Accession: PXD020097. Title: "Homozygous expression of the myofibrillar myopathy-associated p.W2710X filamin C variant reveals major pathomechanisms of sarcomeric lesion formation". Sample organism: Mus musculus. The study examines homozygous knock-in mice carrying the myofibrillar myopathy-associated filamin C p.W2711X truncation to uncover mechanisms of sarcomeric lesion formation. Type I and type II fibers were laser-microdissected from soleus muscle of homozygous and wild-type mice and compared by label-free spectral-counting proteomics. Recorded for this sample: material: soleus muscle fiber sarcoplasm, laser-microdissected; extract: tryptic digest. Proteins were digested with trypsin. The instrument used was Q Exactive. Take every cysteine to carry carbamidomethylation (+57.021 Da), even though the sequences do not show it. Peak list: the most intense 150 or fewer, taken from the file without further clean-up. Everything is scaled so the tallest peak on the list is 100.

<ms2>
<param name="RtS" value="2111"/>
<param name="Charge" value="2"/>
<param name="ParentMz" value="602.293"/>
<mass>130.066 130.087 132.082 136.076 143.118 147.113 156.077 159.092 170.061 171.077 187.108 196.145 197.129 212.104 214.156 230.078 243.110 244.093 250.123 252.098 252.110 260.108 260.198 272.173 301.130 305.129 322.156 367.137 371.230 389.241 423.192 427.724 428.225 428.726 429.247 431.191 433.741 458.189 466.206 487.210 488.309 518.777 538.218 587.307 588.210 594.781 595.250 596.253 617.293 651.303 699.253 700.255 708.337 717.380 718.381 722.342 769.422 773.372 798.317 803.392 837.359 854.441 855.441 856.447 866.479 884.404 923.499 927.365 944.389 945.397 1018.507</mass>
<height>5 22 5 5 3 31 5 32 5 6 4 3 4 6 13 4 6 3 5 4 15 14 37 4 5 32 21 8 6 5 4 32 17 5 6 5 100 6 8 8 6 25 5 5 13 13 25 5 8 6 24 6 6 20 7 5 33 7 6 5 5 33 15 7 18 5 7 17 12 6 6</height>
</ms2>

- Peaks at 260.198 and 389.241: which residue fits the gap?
  The observed gap, 129.043, agrees with the residue mass of glutamate (E), 129.043.

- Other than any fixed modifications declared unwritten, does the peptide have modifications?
  No, nothing to report.

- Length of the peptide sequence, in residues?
  The peptide is 9 residues long.

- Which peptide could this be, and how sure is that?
  WYHNDVELK
Probability: 0.99

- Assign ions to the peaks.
  130.087 y1-NH3+ | 136.076 immonium Y | 147.113 y1+ | 159.092 immonium W | 230.078 int ND | 252.110 int HN | 260.198 y2+ | 301.130 b4++ | 322.156 a2+ | 367.137 int HND | 371.230 y3-H2O+ | 389.241 y3+ | 427.724 y7++ | 428.225 y7++ isotope | 428.726 y7++ 2nd isotope | 458.189 int NDVE | 466.206 int HNDV | 487.210 b3+ | 488.309 y4+ | 699.253 b5-NH3+ | 700.255 b5-NH3+ isotope | 717.380 y6+ | 718.381 y6+ isotope | 798.317 b6-NH3+ | 854.441 y7+ | 855.441 y7+ isotope | 856.447 y7+ 2nd isotope | 927.365 b7-NH3+ | 944.389 b7+ | 945.397 b7+ isotope

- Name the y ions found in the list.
  y1, y2, y3, y4, y6 and y7.

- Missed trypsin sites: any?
  No.